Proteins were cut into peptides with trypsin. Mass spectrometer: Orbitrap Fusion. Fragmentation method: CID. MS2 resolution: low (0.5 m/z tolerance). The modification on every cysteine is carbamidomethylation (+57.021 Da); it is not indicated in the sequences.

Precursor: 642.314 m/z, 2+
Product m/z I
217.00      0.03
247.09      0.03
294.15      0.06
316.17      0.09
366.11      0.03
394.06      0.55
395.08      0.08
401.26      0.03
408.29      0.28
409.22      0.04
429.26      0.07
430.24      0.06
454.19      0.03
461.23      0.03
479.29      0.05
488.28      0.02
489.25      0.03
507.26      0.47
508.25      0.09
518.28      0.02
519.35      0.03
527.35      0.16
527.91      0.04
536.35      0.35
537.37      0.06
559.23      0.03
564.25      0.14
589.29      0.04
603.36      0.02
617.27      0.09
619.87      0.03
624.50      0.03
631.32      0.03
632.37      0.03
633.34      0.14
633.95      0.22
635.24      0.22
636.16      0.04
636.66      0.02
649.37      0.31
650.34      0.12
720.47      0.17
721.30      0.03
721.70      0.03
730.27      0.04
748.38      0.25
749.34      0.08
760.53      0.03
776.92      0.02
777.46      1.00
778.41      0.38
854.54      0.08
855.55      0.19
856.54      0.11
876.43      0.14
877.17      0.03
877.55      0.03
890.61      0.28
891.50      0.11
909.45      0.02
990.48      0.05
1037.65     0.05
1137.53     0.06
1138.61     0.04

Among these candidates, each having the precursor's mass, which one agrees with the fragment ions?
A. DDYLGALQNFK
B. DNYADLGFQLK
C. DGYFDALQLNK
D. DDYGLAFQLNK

A fits best. The matched b and y ions number 16 for A, 4 for B, 2 for C and 8 for D.

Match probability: 99%
Peak identities:
m/z 777.46: y_7
m/z 394.06: b_3
m/z 507.26: b_4
m/z 778.41: y_7 M+1
m/z 536.35: y_4
m/z 649.37: y_5
m/z 408.29: y_3
m/z 890.61: y_8
m/z 748.38: b_7
m/z 635.24: b_6
m/z 720.47: y_6
m/z 527.35: y_9^2
m/z 876.43: b_8
m/z 633.34: precursor-H2O^2
m/z 564.25: b_5
m/z 650.34: y_5 M+1
m/z 891.50: y_8 M+1
m/z 508.25: b_4 M+1
m/z 617.27: b_6-H2O
m/z 749.34: b_7 M+1
m/z 395.08: b_3 M+1
m/z 537.37: y_4 M+1
m/z 1137.53: b_10
m/z 294.15: y_2
m/z 990.48: b_9
m/z 479.29: a_4
m/z 409.22: y_3 M+1
m/z 636.16: b_6 M+1
m/z 1138.61: b_10 M+1
m/z 366.11: a_3
m/z 721.30: y_6 M+1
m/z 489.25: b_4-H2O
m/z 519.35: y_4-NH3
m/z 518.28: y_4-H2O